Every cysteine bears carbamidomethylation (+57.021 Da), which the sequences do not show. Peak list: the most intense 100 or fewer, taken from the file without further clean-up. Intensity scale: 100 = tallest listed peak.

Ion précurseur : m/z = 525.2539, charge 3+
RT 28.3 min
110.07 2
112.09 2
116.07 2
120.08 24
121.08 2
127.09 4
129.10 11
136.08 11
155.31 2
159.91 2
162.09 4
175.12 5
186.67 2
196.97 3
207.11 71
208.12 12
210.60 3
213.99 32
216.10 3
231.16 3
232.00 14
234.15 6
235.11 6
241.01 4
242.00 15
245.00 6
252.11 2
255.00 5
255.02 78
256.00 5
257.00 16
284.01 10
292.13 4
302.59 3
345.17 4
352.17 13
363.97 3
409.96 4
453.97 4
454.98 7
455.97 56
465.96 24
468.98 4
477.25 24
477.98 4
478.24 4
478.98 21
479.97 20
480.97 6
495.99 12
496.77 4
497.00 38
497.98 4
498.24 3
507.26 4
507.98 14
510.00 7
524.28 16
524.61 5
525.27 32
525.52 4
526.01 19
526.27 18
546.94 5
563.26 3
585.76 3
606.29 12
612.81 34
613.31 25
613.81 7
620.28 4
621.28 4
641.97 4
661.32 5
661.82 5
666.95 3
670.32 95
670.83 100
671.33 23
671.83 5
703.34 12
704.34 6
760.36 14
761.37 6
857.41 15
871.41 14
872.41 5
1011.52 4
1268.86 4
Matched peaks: 112.09 -> R-NH3 immonium | 120.08 -> F immonium | 121.08 -> F immonium iso1 | 175.12 -> y1 | 207.11 -> a2 | 208.12 -> a2 iso1 | 235.11 -> b2 | 352.17 -> y6²⁺ | 477.25 -> y4 | 478.24 -> y4 iso1 | 563.26 -> b5 | 606.29 -> y5 | 612.81 -> y12²⁺ | 613.31 -> y12²⁺ iso1 | 613.81 -> y12²⁺ iso2 | 620.28 -> b6 | 661.32 -> y13-H2O²⁺ | 670.32 -> y13²⁺ | 670.83 -> y13²⁺ iso1 | 671.33 -> y13²⁺ iso2 | 671.83 -> y13²⁺ iso3 | 703.34 -> y6 | 704.34 -> y6 iso1 | 760.36 -> y7 | 857.41 -> y8 | 871.41 -> b9 | 872.41 -> b9 iso1
Peptide: SFDGRGPPGPESQSR
Conf.: confident
Other contenders: none
Elemental formula: C65H100N22O24 | Precursor mass error: +7.5 ppm | Share of listed intensity explained: 47% | Backbone bonds with an ion: 10 of 14 | From protein: Nuclear receptor coactivator 5 (NCOA5, Q9HCD5) | Position in protein: 151-165 | Taxon: Homo sapiens

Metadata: The sample is from Homo sapiens. The experiment used HCD for fragmentation.